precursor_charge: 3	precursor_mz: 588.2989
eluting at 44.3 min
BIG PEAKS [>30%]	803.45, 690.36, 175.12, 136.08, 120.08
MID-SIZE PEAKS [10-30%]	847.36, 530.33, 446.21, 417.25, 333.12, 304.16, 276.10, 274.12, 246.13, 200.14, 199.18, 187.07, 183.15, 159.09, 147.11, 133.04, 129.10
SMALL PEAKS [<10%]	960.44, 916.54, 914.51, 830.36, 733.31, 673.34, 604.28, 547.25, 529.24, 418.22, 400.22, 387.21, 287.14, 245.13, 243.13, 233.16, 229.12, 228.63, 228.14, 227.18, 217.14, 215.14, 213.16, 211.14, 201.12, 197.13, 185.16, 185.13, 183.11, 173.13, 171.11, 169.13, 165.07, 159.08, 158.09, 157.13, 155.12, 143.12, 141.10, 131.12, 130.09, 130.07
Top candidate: M(ox)QGITGENLLC(cam)LLER (high, 99%)
Explained intensity: 63% | Backbone bonds with an ion: 13 of 14 | Residues the ladder does not order: M1-Q2
Fragment ions:
ion	m/z
y1+	175.12
y2+	304.16
y3+	417.25
y4+	530.33
y5+	690.36
y6+	803.45
y7+	916.54
b2+	276.10
b3+	333.12
b4+	446.21
b5+	547.25
b6+	604.28
b7+	733.31
b8+	847.36
b9+	960.44
y1-NH3+	158.09
y2-NH3+	287.14
y3-NH3+	400.22
y5-NH3+	673.34
b5-H2O+	529.24
int. GI-CO	143.12
int. TG	159.08
int. GI	171.11
int. GE	187.07
int. IT-H2O	197.13
int. LL-CO	199.18
int. NL-CO	200.14
int. IT	215.14
int. LL	227.18
int. NL	228.14
int. LE	243.13
int. LC(cam)-CO	246.13
int. LC(cam)	274.12
int. LLC(cam)	387.21
immonium C(cam)	133.04

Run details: The proteins underwent trypsin digestion. Mass spectrometer: Q Exactive HF. Fragmentation method: HCD.